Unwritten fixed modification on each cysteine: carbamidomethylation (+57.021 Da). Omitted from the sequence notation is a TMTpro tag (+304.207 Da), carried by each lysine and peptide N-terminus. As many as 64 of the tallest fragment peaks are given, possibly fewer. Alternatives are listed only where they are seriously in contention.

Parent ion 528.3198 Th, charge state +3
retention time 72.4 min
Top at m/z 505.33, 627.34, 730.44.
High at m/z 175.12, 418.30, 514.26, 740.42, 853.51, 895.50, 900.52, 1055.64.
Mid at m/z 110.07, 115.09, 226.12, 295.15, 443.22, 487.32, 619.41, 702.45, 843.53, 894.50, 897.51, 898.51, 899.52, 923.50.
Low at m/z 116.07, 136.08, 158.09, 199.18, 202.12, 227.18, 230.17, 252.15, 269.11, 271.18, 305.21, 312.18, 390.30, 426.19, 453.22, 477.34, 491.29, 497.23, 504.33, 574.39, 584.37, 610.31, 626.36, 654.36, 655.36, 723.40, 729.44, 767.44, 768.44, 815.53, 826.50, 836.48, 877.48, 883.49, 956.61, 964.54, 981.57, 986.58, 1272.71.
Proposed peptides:
1. ISPQLLLAMHR (high)
Calculated mass: 1581.9350 Da
Precursor mass error: +1.6 ppm
Intensity explained: 67%
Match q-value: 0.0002
Fragment assignments: 110.07 imm(H) | 158.09 y1-NH3+ | 175.12 y1+ | 199.18 int. LL-CO | 226.12 int. PQ | 227.18 int. LL | 269.11 int. MH | 295.15 y2-NH3+ | 305.21 cleaved tag | 312.18 y2+ | 390.30 a1+ | 418.30 b1+ | 426.19 y3-NH3+ | 443.22 y3+ | 453.22 int. LAMH | 477.34 a2+ | 487.32 b2-H2O+ | 497.23 y4-NH3+ | 505.33 b2+ | 514.26 y4+ | 574.39 a3+ | 584.37 b3-H2O+ | 610.31 y5-NH3+ | 627.34 y5+ | 702.45 a4+ | 723.40 y6-NH3+ | 730.44 b4+ | 740.42 y6+ | 815.53 a5+ | 826.50 b5-NH3+ | 836.48 y7-NH3+ | 843.53 b5+ | 853.51 y7+ | 956.61 b6+ | 964.54 y8-NH3+ | 981.57 y8+

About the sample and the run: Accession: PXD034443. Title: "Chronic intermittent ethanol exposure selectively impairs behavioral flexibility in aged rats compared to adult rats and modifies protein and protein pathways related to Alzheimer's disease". Sampled organism(s): Rattus norvegicus. Protein cleavage by trypsin. Note that the instrument was Q Exactive HF.